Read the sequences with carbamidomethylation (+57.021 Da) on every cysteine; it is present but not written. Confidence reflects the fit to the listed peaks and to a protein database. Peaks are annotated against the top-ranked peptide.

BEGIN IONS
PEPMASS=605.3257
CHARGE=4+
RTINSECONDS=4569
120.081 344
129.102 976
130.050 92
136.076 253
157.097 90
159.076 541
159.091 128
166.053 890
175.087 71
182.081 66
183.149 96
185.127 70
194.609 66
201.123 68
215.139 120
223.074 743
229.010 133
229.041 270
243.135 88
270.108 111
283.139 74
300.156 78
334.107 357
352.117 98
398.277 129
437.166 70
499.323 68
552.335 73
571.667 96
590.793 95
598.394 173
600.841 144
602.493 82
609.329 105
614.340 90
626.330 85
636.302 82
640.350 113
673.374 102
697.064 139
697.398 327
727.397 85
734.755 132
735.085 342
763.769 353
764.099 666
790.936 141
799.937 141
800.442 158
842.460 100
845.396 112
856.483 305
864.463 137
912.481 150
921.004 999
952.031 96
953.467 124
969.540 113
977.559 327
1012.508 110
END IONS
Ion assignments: y1 = 166.053, y2 = 223.074, y3 = 352.117, b4 = 398.277, b5 = 499.323, b6 = 598.394, b15++ = 799.937, b16++ = 856.483, b17++ = 921.004, b17+++ = 614.340, b18++ = 977.559, y2-CH4SO = 159.076, y3-H2O = 334.107, b15-H2O++ = 790.936, b17-NH3++ = 912.481, IEG internal = 300.156, b15++ iso1 = 800.442
Match: KGVITVKDGKTLNDELEIIEGM(+15.99) 90%
Molecular formula: C104H180N26O37S; Calculated monoisotopic mass: 2417.2723 Da; Precursor error: +0.6 ppm; Matched intensity: 44%; Cleavages seen: 10 of 21; Source protein: 60 kDa heat shock protein, mitochondrial (HSPD1, P10809); Location: 196-217

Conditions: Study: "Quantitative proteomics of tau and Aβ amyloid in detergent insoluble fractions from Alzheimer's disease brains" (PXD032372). The sample comes from Homo sapiens. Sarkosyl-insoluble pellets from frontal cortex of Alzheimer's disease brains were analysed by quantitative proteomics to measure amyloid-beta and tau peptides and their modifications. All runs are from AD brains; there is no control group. Sample conditions: material: frontal cortex; clinical group: Alzheimer's disease. The digest was prepared with Lys-N. Fragmentation by HCD; spectra measured on Orbitrap Eclipse.